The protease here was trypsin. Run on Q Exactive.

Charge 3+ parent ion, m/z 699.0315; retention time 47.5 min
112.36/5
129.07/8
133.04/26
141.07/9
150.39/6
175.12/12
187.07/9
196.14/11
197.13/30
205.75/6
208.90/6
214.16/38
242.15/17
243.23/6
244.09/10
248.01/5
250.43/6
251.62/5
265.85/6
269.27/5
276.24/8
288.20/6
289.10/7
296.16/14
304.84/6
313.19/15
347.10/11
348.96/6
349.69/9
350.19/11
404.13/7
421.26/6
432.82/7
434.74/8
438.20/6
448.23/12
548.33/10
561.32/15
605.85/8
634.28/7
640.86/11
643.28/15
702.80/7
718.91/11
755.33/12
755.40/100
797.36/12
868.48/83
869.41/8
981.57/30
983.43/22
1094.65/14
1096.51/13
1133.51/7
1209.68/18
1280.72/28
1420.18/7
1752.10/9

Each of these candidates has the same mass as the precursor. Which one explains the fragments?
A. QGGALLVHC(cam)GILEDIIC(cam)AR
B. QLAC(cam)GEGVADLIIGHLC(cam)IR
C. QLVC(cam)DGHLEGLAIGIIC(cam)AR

Chosen: B (QLAC(cam)GEGVADLIIGHLC(cam)IR).

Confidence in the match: high
Interpreted peaks:
133.04 Imm-C(cam)
175.12 y(1)
187.07 int. GE
214.16 a(2)
242.15 b(2)
244.09 int. GEG
288.20 y(2)
289.10 int. AC(cam)G
296.16 b(3)-17
313.19 b(3)
347.10 int. C(cam)GE
349.69 y(5)^2+
404.13 int. C(cam)GEG
421.26 int. IIGH
434.74 y(7)^2+
448.23 y(3)
561.32 y(4)
640.86 y(11)^2+
718.91 y(13)^2+
755.40 y(6)
797.36 b(8)-18
868.48 y(7)
981.57 y(8)
983.43 b(10)-18
1094.65 y(9)
1096.51 b(11)-18
1209.68 y(10)
1280.72 y(11)